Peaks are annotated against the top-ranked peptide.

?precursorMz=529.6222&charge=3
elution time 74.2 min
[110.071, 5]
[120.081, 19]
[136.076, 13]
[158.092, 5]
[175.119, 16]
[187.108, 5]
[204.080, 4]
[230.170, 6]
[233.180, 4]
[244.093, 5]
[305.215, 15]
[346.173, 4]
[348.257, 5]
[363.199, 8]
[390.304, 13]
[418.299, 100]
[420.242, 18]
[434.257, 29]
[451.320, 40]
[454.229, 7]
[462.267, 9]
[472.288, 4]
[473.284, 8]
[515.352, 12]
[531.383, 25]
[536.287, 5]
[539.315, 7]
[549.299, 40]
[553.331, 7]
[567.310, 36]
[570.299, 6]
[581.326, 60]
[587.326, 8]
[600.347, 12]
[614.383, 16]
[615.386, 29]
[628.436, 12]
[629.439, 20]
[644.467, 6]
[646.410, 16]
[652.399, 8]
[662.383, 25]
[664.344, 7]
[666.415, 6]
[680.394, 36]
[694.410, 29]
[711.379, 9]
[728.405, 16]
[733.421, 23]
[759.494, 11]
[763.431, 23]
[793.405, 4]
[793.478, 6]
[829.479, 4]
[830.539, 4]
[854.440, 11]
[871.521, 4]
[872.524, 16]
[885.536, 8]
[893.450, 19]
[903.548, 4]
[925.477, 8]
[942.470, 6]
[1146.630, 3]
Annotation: imm(F) 120.081 | y1-NH3 158.092 | y1 175.119 | tag ion 305.215 | y3-NH3 346.173 | y3 363.199 | b1 434.257 | y4 462.267 | y5 549.299 | a2 553.331 | b2 581.326 | y6 662.383 | a3 666.415 | b3 694.410 | y7 733.421 | b4 854.440 | y8 893.450 | b5 925.477
Leading candidate: [TMTpro]-EFIC[Carbamidomethyl]ALSVTSR
Probability: 99%
Mods: a TMTpro tag on the N-terminus and carbamidomethylation on C4
Chemical formula: C63[13C]7H116N16[15N]2O21S
Matched intensity: 35%
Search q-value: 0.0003
Observed mass: 1585.845 Da

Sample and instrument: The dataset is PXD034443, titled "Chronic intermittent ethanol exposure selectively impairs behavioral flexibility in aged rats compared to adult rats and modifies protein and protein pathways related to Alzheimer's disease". The sample material stems from Rattus norvegicus. Conditions of this sample: material: hippocampus; time: aged (70 weeks old at start); tmt mix: ethanol gavage and water gavage rats; fraction: 12. Proteins were digested with trypsin. Spectra from Q Exactive HF.